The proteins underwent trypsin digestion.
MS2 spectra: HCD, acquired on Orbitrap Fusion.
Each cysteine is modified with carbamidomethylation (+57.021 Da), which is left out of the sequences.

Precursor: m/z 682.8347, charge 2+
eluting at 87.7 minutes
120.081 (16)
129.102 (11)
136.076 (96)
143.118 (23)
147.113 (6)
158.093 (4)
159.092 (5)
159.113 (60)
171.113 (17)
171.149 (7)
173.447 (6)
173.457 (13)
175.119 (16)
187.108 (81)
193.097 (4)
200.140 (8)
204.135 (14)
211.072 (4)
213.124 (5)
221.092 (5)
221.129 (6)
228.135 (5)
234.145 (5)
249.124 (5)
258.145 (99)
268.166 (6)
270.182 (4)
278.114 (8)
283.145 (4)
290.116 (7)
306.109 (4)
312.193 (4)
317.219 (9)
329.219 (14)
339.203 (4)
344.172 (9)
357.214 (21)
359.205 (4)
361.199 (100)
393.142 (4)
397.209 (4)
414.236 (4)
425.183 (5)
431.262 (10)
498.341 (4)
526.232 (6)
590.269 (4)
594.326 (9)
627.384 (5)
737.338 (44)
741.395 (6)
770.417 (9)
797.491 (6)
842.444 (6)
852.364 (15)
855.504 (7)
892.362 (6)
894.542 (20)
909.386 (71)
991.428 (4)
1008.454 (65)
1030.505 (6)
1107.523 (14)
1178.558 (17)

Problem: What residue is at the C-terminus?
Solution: Arginine [R].

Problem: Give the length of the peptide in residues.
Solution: Number of residues: 12.

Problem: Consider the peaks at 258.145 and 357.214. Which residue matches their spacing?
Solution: The residue mass of valine (V) is 99.068, which matches the gap of 99.069.

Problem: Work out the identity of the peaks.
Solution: [(175.119, "y1+"), (361.199, "y2+"), (590.269, "y4+"), (737.338, "y5+"), (852.364, "y6+"), (909.386, "y7+"), (1008.454, "y8+"), (1107.523, "y9+"), (1178.558, "y10+"), (187.108, "b2+"), (258.145, "b3+"), (357.214, "b4+"), (158.093, "y1-NH3+"), (344.172, "y2-NH3+"), (892.362, "y7-NH3+"), (991.428, "y8-NH3+"), (339.203, "b4-H2O+"), (159.113, "a2+"), (329.219, "a4+"), (143.118, "VA-CO internal"), (171.113, "VA internal"), (270.182, "VAV internal"), (120.081, "immonium F"), (159.092, "immonium W")]

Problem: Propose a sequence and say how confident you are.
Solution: SVAVVGDFNDWR
ID confidence: 99%

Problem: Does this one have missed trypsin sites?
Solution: No missed cleavages.

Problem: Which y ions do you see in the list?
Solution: y1, y2, y4, y5, y6, y7, y8, y9 and y10.

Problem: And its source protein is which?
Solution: 1,4-alpha-glucan branching enzyme GlgB (glgB, Q8RF62), residues 45 to 56.

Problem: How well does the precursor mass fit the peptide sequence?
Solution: Taking 682.8333 as the calculated m/z, the error equals +2.0 ppm.